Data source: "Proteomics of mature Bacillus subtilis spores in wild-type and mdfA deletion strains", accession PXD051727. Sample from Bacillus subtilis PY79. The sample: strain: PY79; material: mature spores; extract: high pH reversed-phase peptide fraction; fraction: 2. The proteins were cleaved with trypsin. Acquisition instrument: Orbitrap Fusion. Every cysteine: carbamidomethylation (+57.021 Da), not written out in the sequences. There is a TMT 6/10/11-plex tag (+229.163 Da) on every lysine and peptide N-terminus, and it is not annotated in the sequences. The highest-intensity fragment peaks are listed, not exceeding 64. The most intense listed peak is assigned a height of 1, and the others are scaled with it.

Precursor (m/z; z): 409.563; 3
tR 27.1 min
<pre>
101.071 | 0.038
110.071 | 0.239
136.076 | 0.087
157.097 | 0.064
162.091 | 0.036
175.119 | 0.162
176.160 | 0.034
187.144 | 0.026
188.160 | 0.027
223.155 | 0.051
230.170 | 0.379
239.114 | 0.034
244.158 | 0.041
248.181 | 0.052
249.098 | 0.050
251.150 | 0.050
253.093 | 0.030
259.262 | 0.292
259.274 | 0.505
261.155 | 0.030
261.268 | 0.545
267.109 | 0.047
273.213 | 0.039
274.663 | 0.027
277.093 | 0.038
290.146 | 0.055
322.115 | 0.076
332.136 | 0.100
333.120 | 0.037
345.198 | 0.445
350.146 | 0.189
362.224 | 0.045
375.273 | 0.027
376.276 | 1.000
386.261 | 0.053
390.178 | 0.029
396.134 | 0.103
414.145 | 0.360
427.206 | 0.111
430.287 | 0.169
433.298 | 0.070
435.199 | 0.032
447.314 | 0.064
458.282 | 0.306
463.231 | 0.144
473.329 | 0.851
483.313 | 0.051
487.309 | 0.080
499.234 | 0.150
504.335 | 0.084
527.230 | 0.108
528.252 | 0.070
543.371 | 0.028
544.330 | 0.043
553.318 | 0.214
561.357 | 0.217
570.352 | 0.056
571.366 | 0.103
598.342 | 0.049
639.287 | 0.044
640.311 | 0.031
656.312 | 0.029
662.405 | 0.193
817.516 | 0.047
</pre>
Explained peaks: 101.071 [imm Q], 110.071 [imm H], 175.119 [y1], 230.170 [cleaved tag], 290.146 [y2], 345.198 [b1], 427.206 [y3], 430.287 [a2], 458.282 [b2], 528.252 [y4], 543.371 [a3], 571.366 [b3], 639.287 [y5-NH3], 656.312 [y5]
Rank 1: DILQTHDR (near certain, 99%)
Modified residues: only the fixed ones
Chemical formula: C49[13C]4H88N15[15N]O17
Calculated monoisotopic mass: 1225.6618 Da
Share of listed intensity explained: 25%
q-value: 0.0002
Species: Bacillus subtilis
Order not shown by the fragments: none